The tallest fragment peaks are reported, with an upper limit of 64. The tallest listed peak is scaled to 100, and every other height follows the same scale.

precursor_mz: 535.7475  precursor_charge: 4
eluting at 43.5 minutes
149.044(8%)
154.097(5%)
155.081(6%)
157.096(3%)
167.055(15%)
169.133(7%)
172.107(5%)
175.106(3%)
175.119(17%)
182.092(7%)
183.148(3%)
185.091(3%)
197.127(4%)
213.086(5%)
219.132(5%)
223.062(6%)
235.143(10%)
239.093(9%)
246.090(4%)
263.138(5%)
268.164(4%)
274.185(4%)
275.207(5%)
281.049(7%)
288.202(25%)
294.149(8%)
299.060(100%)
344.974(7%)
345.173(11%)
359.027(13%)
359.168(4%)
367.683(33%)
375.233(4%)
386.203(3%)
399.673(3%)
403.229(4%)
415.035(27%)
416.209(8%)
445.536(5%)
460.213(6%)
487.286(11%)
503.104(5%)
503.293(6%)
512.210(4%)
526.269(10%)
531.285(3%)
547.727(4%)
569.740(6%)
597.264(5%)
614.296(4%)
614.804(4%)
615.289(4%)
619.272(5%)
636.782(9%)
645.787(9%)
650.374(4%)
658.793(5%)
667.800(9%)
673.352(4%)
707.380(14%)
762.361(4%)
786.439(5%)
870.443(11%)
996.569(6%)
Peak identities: y1 175.119 | y2 288.202 | y3 403.229 | y4 531.285 | b5 615.289 | b6 762.361 | y3-NH3 386.203 | y9-NH3++ 547.727
Matches:
- HKEGYFPVAPTDTQQDIR with a calcium ion in place of two protons (+37.947 Da) (unlocalised), probability 0.40
- something unlisted, probability 0.60
Measured neutral mass: 2138.961 Da

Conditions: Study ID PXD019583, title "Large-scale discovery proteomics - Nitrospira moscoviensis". The sample was obtained from Nitrospira moscoviensis. Sample details: run type: fraction series; strain: M-1; genome: NZ_CP011801.1; material: cells; medium: NOB mineral salts medium with nitrite; setting: membrane bioreactor, steady state; extract: soluble protein fraction, high pH reversed-phase fractionated; fraction: high pH fraction 3. Protease used: trypsin. These spectra were measured on Q Exactive.